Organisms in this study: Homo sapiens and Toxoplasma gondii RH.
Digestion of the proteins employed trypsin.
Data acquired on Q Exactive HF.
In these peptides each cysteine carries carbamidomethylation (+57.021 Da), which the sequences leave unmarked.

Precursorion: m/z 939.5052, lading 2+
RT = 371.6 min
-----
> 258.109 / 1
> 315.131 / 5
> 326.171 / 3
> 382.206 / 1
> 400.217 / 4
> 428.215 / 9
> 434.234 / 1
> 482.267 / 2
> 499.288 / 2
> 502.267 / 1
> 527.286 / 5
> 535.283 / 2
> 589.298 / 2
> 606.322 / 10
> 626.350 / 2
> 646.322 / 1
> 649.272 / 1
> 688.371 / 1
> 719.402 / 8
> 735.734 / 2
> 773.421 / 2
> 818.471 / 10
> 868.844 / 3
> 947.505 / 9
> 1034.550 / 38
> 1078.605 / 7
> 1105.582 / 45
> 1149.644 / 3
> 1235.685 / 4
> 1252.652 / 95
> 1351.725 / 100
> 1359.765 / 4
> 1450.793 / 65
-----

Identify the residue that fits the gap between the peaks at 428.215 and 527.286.
With a residue mass of 99.068, valine (V) matches the gap of 99.071.

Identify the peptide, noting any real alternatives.
DAAGLVVFASEVLATTASR
How sure: very strong, 99%

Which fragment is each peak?
434.234 y4; 535.283 y5; 606.322 y6; 719.402 y7; 818.471 y8; 947.505 y9; 1034.550 y10; 1105.582 y11; 1252.652 y12; 1351.725 y13; 1450.793 y14; 258.109 b3; 315.131 b4; 428.215 b5; 527.286 b6; 626.350 b7; 773.421 b8; 589.298 y6-NH3; 400.217 a5; 499.288 a6

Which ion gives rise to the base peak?
m/z 1351.725 represents y13, namely the last 13 residues (VFASEVLATTASR), charge 1+.